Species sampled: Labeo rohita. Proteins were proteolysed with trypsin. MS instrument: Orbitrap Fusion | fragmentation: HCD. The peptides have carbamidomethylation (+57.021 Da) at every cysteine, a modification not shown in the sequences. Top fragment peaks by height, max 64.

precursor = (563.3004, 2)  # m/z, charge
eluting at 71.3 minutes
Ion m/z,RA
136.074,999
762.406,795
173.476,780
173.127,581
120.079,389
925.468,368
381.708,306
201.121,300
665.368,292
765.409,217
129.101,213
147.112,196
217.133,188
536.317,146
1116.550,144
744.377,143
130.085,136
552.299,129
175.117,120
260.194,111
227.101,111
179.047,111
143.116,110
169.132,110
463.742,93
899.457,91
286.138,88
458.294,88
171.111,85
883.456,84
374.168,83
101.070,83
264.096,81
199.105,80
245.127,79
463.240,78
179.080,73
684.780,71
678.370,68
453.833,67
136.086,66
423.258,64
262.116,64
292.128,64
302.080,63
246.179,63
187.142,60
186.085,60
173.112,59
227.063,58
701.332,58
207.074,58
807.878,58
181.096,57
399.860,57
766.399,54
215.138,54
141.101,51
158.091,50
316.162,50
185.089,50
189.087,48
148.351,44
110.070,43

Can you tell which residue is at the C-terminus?
Arginine (R).

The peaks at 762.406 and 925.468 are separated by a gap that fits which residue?
Peak-to-peak difference 163.062; matches tyrosine (Y), residue mass 163.063.

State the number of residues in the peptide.
9 residues.

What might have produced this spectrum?
1) SIYPEFLTR (prob. 98%)

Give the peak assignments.
120.079,imm. F
136.074,imm. Y
158.091,y1-NH3+
173.127,a2+
175.117,y1+
187.142,int(LT-CO)
199.105,int(PE-CO)
201.121,b2+
215.138,int(LT)
227.101,int(PE)
374.168,int(PEF)
381.708,y6++
463.240,y7++
536.317,y4+
762.406,y6+
925.468,y7+

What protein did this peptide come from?
2-aminomuconic semialdehyde dehydrogenase (ROHU_007908, A0A498MLX6), residues 796 to 804; number of other genes with the same peptide: 1.